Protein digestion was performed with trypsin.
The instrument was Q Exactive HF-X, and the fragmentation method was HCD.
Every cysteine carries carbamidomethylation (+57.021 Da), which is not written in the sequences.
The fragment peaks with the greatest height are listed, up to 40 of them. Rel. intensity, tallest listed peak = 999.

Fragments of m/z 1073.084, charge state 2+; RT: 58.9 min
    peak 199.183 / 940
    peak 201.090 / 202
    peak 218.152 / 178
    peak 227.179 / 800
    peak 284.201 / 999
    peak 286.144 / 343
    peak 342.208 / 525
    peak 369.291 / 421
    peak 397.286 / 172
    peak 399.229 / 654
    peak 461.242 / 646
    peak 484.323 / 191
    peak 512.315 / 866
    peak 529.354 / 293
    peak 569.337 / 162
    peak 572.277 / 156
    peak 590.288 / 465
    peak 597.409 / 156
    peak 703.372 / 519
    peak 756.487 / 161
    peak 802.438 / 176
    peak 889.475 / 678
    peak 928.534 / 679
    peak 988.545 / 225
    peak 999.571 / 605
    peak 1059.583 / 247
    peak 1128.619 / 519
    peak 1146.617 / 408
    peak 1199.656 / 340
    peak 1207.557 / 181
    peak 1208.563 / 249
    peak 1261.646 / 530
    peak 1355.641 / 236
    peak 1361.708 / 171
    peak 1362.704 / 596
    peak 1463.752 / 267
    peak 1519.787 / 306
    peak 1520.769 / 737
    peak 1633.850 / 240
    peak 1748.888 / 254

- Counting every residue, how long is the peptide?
  Number of residues: 22.

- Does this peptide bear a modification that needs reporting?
  Yes, the following: deamidation on N10.

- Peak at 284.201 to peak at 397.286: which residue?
  A gap of 113.085 fits leucine or isoleucine (L/I), residue mass 113.084.

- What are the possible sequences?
  IIGIDLGTTN(deam)SAVSVLEGGEAK, probability 0.99

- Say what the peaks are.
  - y2, 218.15
- y5, 461.24
- y6, 590.29
- y7, 703.37
- y8, 802.44
- y9, 889.48
- y10, 988.55
- y11, 1059.58
- y12, 1146.62
- y13, 1261.65
- y14, 1362.70
- y15, 1463.75
- y16, 1520.77
- y17, 1633.85
- y18, 1748.89
- b2, 227.18
- b3, 284.20
- b4, 397.29
- b5, 512.32
- y6-H2O, 572.28
- a2, 199.18
- a4, 369.29
- a5, 484.32
- EA internal, 201.09
- GID internal, 286.14
- IDL internal, 342.21
- IGID internal, 399.23

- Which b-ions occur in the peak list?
  b2, b3, b4 and b5.

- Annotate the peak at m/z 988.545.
  At m/z 988.545: y10, corresponding to the last 10 residues (VSVLEGGEAK), charge 1+.

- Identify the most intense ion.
  The ion b3 gives the peak at m/z 284.201; it corresponds to the first 3 residues (IIG), charge 1+.

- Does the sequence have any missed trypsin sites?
  None present.